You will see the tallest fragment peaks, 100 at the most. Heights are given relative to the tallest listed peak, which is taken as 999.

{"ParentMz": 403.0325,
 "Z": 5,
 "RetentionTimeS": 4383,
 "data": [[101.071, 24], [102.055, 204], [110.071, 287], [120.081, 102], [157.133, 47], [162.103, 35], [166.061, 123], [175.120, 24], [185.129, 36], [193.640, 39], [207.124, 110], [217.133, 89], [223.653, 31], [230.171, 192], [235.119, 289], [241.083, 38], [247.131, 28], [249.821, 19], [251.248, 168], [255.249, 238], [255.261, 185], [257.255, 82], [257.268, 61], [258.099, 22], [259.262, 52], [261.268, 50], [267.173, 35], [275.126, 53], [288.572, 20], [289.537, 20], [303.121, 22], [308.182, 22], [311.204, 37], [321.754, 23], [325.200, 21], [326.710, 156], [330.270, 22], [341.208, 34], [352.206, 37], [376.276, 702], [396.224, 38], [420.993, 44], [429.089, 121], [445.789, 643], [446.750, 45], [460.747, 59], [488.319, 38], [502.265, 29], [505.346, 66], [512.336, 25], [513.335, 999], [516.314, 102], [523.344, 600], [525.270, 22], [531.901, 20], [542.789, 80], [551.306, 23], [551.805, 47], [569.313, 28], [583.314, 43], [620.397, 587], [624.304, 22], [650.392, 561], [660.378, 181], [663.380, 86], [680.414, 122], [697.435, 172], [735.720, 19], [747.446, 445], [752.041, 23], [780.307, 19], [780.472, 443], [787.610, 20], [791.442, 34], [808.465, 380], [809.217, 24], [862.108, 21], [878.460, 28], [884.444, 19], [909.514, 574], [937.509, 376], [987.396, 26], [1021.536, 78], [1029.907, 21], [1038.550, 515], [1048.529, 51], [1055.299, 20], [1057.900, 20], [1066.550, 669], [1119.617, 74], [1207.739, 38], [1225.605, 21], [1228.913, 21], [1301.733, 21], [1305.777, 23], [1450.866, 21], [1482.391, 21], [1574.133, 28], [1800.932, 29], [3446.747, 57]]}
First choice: [TMT6plex]-RFFQEEVVPHHK[TMT6plex], almost certain, 99%
Mods: a TMT 6/10/11-plex tag on the N-terminus and a TMT 6/10/11-plex tag on K12 | Error: +2.8 ppm | Intensity explained: 60% | Stretches of unproven order: none
Explained peaks:
101.071 → imm. Q
102.055 → imm. E
110.071 → imm. H
120.081 → imm. F
193.640 → b1^2
207.124 → internal-PH-CO
230.171 → tag ion
235.119 → internal-PH
247.131 → internal-HH-CO
249.821 → y4^3
267.173 → b2^2
275.126 → internal-HH
376.276 → y1
396.224 → b4-NH3^2
460.747 → b5-NH3^2
505.346 → a2
513.335 → y2
516.314 → b2-NH3
525.270 → b6-NH3^2
583.314 → b7^2
650.392 → y3
663.380 → b3-NH3
680.414 → b3
747.446 → y4
780.472 → a4
791.442 → b4-NH3
808.465 → b4
909.514 → a5
937.509 → b5
1038.550 → a6
1066.550 → b6

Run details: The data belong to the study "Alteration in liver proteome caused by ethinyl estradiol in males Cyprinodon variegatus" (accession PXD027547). Sample origin: Cyprinodon variegatus. The sample: run type: fraction series; material: liver; sex: male; TMT mix: 5 ethinyl estradiol 100 ng/L pools and 5 solvent control (DMSO) pools; time: 7 days exposure. Digestion was done with trypsin. Spectra were acquired on LTQ Orbitrap Elite.